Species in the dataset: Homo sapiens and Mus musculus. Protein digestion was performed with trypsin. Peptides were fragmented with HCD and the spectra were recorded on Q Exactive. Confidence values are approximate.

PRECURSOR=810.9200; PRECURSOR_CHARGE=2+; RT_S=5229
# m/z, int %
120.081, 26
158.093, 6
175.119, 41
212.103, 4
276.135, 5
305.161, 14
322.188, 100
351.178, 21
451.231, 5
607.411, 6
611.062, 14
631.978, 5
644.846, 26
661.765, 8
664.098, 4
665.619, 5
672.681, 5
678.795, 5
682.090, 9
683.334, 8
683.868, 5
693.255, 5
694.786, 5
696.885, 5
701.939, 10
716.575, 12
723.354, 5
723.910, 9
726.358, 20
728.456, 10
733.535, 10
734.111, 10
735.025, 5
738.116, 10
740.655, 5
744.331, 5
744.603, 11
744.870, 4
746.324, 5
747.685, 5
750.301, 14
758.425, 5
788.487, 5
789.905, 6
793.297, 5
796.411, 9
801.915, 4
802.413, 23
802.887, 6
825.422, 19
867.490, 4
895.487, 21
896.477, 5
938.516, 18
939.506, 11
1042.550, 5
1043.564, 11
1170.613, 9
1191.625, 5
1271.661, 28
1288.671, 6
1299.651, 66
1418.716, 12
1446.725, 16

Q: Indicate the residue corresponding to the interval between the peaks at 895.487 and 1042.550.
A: Observed difference: 147.063. Matching residue: phenylalanine (F). Residue mass: 147.068.

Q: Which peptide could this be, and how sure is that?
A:
  (pyro)-QGFPNRIVFQEFR: 99%

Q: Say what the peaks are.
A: [(120.08, "F immonium"), (158.09, "y1-NH3"), (175.12, "y1"), (212.10, "int. PN"), (276.14, "int. FQ"), (305.16, "y2-NH3"), (322.19, "y2"), (451.23, "y3"), (644.85, "y10-NH3++"), (683.33, "b6"), (726.36, "y5"), (796.41, "b7"), (801.92, "prec-H2O++"), (802.41, "prec-NH3++"), (825.42, "y6"), (867.49, "a8"), (895.49, "b8"), (938.52, "y7"), (1042.55, "b9"), (1170.61, "b10"), (1191.63, "y9-NH3"), (1271.66, "a11"), (1288.67, "y10-NH3"), (1299.65, "b11"), (1446.73, "b12")]

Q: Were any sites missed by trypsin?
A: The peptide has 1, after R6.

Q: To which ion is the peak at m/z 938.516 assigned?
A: That peak, m/z 938.516, is y7: the last 7 residues (IVFQEFR), charge 1+.